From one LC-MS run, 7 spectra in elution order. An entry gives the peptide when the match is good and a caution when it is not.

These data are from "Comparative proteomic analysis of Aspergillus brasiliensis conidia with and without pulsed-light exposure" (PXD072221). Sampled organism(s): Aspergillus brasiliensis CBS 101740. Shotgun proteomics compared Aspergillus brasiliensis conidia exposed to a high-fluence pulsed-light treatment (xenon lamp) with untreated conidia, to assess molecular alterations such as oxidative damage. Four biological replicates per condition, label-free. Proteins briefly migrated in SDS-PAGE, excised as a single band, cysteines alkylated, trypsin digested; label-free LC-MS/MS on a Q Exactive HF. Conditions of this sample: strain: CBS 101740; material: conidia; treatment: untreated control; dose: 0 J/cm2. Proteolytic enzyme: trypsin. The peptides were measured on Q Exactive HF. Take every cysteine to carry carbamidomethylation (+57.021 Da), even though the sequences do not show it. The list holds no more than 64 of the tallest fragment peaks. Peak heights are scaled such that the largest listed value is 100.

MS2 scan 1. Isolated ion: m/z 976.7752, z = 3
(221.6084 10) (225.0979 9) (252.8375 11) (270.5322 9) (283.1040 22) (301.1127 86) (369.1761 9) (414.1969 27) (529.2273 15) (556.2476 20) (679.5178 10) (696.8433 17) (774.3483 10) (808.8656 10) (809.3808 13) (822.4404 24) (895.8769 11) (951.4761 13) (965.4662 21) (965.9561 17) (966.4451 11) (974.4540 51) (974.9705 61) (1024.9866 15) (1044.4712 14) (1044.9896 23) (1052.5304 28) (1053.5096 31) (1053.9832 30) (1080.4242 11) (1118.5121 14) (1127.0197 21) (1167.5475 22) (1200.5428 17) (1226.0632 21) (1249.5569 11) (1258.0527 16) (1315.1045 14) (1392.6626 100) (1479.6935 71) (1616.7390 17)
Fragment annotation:
mz,ion
822.44,y7
951.48,y8
1052.53,y9
1167.55,y10
1392.66,y12
696.84,y12²⁺
1479.69,y13
1616.74,y14
808.87,y14²⁺
974.45,y17²⁺
1024.99,y18²⁺
1053.51,y19²⁺
1127.02,y20²⁺
1200.54,y21²⁺
1258.05,y22²⁺
301.11,b3
414.20,b4
529.23,b5
965.47,y17-H2O²⁺
965.96,y17-NH3²⁺
1044.47,y19-H2O²⁺
1044.99,y19-NH3²⁺
1118.51,y20-NH3²⁺
1249.56,y22-NH3²⁺
283.10,b3-H2O
225.10,HS internal
556.25,PAYHS internal
Candidates:
1) N[Deamidated]GQLDM[Oxidation]FGTPAYHSPQDTETAQLAYR [85%]
2) NGQ[Deamidated]LDM[Oxidation]FGTPAYHSPQDTETAQLAYR [10%]
Too few site-determining ions to place the modification firmly.

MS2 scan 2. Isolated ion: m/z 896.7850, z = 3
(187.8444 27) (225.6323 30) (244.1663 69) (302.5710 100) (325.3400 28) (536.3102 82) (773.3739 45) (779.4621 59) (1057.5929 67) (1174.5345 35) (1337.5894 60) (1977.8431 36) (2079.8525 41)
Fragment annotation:
mz,ion
244.17,y2
779.46,y7
1174.53,b10
1337.59,b11
536.31,PPLID internal
Candidates:
1) YTDISTHLDQYIQSQNPPLIDPK selected as M+2 [55%]
2) none of these [45%]

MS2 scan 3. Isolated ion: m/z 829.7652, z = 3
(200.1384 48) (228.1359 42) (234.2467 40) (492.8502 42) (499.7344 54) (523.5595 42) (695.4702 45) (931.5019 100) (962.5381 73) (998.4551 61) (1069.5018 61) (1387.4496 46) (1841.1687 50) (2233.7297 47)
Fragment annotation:
mz,ion
962.54,y8
998.46,b9
499.73,b9²⁺
1069.50,b10
Candidates:
1) M[Oxidation]ISHEELAAALDQVNDAIVFRK selected as M+1 [55%]
2) none of these [45%]

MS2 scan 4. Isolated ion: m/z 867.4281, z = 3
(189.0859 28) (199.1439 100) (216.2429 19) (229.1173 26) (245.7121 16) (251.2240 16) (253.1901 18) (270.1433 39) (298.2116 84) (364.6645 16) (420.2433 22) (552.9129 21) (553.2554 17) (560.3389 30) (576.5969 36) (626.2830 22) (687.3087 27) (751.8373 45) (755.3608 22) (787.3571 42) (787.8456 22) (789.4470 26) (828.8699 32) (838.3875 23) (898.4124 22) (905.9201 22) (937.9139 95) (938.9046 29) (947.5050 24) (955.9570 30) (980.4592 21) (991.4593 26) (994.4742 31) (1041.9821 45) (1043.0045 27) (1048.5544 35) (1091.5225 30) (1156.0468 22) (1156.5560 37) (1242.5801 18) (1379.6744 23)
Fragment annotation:
mz,ion
420.24,y4
955.96,y17²⁺
991.46,y18²⁺
1041.98,y19²⁺
1091.52,y20²⁺
1156.05,y21²⁺
189.09,b2
270.14,b3-H2O
1156.56,y21²⁺ M+1
Candidates:
1) TSVEVTAGQSLFHYVVDTDETATK selected as M+2 [90%]

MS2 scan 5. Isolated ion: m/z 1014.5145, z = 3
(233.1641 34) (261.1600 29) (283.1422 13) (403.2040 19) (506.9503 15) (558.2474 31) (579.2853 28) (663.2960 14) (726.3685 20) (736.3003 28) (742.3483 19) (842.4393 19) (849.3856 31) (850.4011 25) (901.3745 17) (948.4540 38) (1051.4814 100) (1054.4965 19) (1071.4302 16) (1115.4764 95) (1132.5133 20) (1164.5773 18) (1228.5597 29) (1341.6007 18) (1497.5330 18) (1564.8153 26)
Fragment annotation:
mz,ion
579.29,y5
742.35,y6
1115.48,y9
558.25,y9²⁺
1228.56,y10
261.16,b2
1051.48,y9-CH4SO
233.16,a2
Candidates:
1) IFTPLLHYLDDNKEIIPM[Oxidation]EYPYGSR selected as M+1 [55%]
2) none of these [45%]

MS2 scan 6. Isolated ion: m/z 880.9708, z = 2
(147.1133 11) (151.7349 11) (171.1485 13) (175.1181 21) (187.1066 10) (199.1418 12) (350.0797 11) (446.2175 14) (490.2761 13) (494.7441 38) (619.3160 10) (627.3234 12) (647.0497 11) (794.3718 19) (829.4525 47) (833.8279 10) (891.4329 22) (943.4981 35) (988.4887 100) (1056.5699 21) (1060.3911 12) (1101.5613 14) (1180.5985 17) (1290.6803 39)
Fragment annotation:
mz,ion
175.12,y1
490.28,y3
619.32,y4
829.45,y6
943.50,y7
1056.57,y8
1290.68,y10
199.14,b2
171.15,a2
Candidates:
1) VVNSASFLNPLELW[Oxidation]R [75%]
2) none of these [25%]

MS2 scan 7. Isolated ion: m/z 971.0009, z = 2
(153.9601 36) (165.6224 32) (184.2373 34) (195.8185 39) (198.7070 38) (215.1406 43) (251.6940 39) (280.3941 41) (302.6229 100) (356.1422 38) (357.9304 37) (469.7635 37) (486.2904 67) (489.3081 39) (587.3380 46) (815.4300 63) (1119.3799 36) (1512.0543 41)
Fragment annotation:
mz,ion
486.29,y4
587.34,y5
815.43,y7
215.14,a2
Candidates:
1) LEQFVFDVFPMTPLEK selected as M+1 [60%]
2) none of these [40%]